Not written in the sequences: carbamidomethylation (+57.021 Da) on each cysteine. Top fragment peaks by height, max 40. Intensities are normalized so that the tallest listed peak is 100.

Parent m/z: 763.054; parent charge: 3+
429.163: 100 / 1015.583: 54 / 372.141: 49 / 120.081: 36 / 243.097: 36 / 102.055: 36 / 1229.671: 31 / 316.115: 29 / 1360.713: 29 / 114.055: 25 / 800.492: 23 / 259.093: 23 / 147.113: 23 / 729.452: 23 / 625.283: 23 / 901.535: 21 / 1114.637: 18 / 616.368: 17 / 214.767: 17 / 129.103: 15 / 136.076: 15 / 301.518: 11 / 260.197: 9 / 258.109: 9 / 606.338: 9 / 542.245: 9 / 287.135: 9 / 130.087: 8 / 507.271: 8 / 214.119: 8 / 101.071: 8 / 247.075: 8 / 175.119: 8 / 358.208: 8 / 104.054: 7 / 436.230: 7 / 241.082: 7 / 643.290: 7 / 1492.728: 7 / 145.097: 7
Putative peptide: [Acetyl]-AEEGITAGGVMDVNTALQEVLK
Certainty: 0.99
Lower-ranked matches: none close
PTMs: acetylation on the N-terminus; Matched intensity: 85%; Cleavages seen: 16 of 21; Protein: Small ribosomal subunit protein eS12 (RPS12, P84175); Residues: 2-23; Neutral mass: 2286.140 Da; Stretches of unproven order: A7-V10, Q18-V20
Assigned peaks:
| m/z | ion |
|---|---|
| 101.071 | imm Q |
| 102.055 | imm E |
| 104.054 | imm M |
| 114.055 | b1 |
| 129.103 | y1-H2O |
| 130.087 | y1-NH3 |
| 147.113 | y1 |
| 214.119 | internal-VN |
| 241.082 | internal-EE-H2O |
| 243.097 | b2 |
| 247.075 | internal-MD |
| 258.109 | internal-QE |
| 259.093 | internal-EE |
| 260.197 | y2 |
| 287.135 | internal-NTA |
| 316.115 | internal-EEG |
| 372.141 | b3 |
| 429.163 | b4 |
| 542.245 | b5 |
| 606.338 | y11-H2O^2+ |
| 616.368 | y5 |
| 625.283 | b6-H2O |
| 643.290 | b6 |
| 729.452 | y6 |
| 800.492 | y7 |
| 901.535 | y8 |
| 1015.583 | y9 |
| 1114.637 | y10 |
| 1229.671 | y11 |
| 1360.713 | y12 |

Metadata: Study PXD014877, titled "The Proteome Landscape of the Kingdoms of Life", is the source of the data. Recorded for this sample: organism: Gallus gallus; fraction: high-pH fraction 7. Proteolysis was carried out with trypsin. Mass spectrometer: Q Exactive. Fragmentation method: HCD.